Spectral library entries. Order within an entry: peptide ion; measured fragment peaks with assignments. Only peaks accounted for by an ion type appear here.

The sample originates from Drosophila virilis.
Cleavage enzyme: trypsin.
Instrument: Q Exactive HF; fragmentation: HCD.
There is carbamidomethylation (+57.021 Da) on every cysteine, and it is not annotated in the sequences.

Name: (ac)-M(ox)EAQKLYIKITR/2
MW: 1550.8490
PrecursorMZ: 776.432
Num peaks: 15
175.119 5 y1
190.054 30 b1
255.097 7 b2-CH4SO
319.096 19 b2
326.135 11 b3-CH4SO
389.255 7 y3
390.133 8 b3
517.349 10 y4
617.391 9 y10++
744.436 100 precursor-CH4SO++
793.500 42 y6
906.572 42 y7
1034.677 37 y8
1162.734 20 y9
1233.756 8 y10
Confidence: 99%